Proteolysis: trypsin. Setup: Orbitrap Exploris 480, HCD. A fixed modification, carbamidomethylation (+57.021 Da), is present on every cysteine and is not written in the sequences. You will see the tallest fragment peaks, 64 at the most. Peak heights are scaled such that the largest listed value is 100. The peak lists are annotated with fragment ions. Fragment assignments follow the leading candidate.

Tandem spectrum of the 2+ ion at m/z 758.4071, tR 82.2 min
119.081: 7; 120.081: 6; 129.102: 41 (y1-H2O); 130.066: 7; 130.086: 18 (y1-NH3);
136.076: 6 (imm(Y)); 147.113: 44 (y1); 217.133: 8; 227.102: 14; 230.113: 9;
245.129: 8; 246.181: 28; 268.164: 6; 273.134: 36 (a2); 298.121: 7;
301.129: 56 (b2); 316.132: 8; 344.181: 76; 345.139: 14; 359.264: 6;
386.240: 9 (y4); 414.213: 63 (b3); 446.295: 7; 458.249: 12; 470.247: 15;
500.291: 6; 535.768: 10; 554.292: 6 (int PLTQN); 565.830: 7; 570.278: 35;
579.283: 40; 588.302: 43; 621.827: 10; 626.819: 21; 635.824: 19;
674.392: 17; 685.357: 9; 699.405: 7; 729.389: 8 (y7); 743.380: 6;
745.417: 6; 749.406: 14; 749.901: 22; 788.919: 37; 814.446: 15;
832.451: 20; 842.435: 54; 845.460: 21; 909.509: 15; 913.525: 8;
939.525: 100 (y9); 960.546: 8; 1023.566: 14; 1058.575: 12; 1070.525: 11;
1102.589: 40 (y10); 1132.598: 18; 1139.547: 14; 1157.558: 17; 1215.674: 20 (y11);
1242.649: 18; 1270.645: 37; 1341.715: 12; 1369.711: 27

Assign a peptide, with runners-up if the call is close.
NWLYPLTQNPAAK [0.90]
Probably co-isolated: TQDIKLPSFDGLKSENIITR, 3+, precursor 759.08. Ions: 230.113 (b2) | 345.139 (b3) | 699.405 (b6) | 745.417 (y6) | 832.451 (y7) | 960.546 (y8)